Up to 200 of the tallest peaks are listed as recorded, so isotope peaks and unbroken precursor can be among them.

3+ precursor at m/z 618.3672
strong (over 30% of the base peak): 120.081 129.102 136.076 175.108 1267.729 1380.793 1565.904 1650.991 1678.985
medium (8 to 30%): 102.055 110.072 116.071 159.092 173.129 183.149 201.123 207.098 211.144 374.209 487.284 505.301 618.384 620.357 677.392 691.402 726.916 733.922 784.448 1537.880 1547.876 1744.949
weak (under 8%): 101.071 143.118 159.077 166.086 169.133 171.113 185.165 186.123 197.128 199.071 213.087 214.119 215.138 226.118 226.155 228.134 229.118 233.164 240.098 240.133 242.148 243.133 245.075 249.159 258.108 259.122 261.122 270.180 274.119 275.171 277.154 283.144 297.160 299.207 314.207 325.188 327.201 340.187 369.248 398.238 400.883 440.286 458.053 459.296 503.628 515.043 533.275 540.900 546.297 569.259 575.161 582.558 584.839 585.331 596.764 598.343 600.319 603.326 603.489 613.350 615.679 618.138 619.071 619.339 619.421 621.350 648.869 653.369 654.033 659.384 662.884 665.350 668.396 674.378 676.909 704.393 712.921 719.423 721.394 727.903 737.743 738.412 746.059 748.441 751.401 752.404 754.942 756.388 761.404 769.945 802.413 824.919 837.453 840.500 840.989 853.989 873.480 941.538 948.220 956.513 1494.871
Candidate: SLLDRKEVLGGVIAGGLVG (98%)
PTMs: none; Formula: C82H145N23O25; Cleavages seen: 10 of 18; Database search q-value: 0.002; Source protein: Syndecan-1 (Sdc1, P18828); Taxon: Mus musculus; Observed mass: 1852.080 Da
Interpreted peaks: 175.108 y2 | 712.921 y15^2 | 201.123 b2 | 314.207 b3 | 585.331 b5 | 941.538 b8 | 584.839 b11^2 | 1267.729 b12 | 754.942 b15^2 | 1565.904 b16 | 1678.985 b17 | 270.180 y3-18 | 327.201 y4-18 | 1547.876 b16-18 | 173.129 a2 | 1650.991 a17 | 214.119 int. GGV | 228.134 int. LGG | 242.148 int. IAG | 102.055 immonium E

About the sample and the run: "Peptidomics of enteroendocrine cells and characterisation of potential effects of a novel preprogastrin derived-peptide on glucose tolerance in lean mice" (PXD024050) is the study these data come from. This sample is of Mus musculus origin. Was there a digestion step? No, the peptides were measured without protease treatment. Measured on Q Exactive.